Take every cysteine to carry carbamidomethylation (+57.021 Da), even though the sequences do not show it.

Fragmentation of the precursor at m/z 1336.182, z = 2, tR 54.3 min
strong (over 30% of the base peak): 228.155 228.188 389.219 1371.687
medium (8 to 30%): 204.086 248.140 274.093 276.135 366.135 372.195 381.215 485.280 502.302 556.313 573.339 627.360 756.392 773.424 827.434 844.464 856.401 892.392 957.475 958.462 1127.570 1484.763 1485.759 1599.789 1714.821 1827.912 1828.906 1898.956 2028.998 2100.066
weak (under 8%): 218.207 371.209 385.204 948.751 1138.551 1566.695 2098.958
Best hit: QFLLAAEAIDDIPFGITSSSDVFSK (99%)
Modified residues: none
Theoretical neutral mass: 2670.3429 Da
Share of listed intensity explained: 58%
Organism: Equus caballus
Residues whose order the peaks leave open: Q1-F2, A6-E7, P13-F14, G15-T17, S18-V22, F23-K25
Ions assigned: 248.14: a2 | 276.14: b2 | 371.21: b3-H2O | 372.20: b3-NH3 | 381.22: y3 | 389.22: b3 | 485.28: b4-NH3 | 502.30: b4 | 556.31: b5-NH3 | 573.34: b5 | 627.36: b6-NH3 | 756.39: b7-NH3 | 773.42: b7 | 827.43: b8-NH3 | 844.46: b8 | 856.40: y8 | 1127.57: y11 | 1371.69: y13 | 1484.76: y14 | 1485.76: y14 M+1 | 1599.79: y15 | 1714.82: y16 | 1827.91: y17 | 1828.91: y17 M+1 | 1898.96: y18

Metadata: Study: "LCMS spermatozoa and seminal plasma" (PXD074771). The analysed material came from Equus caballus. Paired proteomic comparison of seminal plasma and spermatozoa fractions obtained from the same ejaculates of adult stallions. The aim is to compare abundance-based functional specialization between the two semen compartments. Ejaculates separated into seminal plasma and sperm pellet; proteins digested and analysed by Vanquish nanoLC with Orbitrap Exploris 240 in DDA mode; Sequest HT search against horse UniProt proteome, 1% FDR. Experimental condition: material: seminal plasma. Digestion: trypsin. Fragmentation technique: HCD.